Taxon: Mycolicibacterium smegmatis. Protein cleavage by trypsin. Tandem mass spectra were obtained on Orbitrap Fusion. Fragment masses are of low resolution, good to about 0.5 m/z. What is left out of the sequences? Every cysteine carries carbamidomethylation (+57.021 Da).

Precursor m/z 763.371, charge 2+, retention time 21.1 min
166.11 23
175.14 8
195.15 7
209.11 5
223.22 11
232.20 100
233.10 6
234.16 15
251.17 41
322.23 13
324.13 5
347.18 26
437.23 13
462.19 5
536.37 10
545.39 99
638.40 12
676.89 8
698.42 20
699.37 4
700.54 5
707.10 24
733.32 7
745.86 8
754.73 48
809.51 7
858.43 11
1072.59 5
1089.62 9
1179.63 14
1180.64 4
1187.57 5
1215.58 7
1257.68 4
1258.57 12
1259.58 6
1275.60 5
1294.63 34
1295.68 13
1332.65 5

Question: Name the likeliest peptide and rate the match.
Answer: IHADGSVEVRDDGR (prob. 99%)

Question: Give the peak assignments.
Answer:
175.14  y1
232.20  y2
347.18  y3
462.19  y4
1089.62  y10
545.39  y10^2+
1275.60  y12
638.40  y12^2+
707.10  y13^2+
251.17  b2
322.23  b3
437.23  b4
809.51  b8
1179.63  b11
1294.63  b12
1072.59  y10-17
536.37  y10-18^2+
1187.57  y11-17
1257.68  y12-18
1258.57  y12-17
234.16  b2-17
223.22  a2
754.73  precursor-18^2+
1180.64  b11 isotope
1259.58  y12-17 isotope
1295.68  b12 isotope

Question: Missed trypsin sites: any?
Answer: 1 in total, after R10.

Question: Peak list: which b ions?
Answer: b2, b3, b4, b8, b11 and b12.

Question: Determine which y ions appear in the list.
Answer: y1, y2, y3, y4, y10, y12 and y13.

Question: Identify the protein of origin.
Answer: DNA gyrase subunit B (gyrB, A0QNE0), residues 69 to 82.